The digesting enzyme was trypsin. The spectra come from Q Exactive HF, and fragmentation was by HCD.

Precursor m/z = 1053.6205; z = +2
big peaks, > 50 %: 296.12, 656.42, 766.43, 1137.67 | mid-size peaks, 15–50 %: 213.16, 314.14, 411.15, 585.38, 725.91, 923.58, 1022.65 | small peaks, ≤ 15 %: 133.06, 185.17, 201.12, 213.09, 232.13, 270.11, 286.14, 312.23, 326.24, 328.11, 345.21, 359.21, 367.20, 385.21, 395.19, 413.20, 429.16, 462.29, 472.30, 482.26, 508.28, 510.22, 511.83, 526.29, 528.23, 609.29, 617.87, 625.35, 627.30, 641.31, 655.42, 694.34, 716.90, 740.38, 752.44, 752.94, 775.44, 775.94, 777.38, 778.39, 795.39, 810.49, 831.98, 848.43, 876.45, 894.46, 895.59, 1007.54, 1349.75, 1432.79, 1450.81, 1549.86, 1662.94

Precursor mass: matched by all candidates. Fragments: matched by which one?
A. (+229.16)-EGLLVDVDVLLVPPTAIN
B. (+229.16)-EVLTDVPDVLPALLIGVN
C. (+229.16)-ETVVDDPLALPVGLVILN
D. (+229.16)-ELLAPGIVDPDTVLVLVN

D. b and y ions matched in the spectrum: 2 for A, 3 for B, 2 for C and 15 for D.

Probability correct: 99%
Peaks accounted for:
ion	m/z
y1+	133.06
int IV-CO	185.17
int TV	201.12
int DP	213.09
int IV	213.16
y2+	232.13
int PDT-H2O	296.12
int VLV	312.23
int PDT	314.14
int LVL	326.24
int DPD	328.11
y3+	345.21
b1+	359.21
int GIVD	385.21
int PDTV	413.20
int DPDT	429.16
b2+	472.30
int PGIVD	482.26
int PDTVL	526.29
b3+	585.38
int PDTVLV	625.35
b4+	656.42
b6+	810.49
a7+	895.59
b7+	923.58
b8+	1022.65
b9+	1137.67
b11+	1349.75
b12-H2O+	1432.79
b12+	1450.81
b13+	1549.86
b14+	1662.94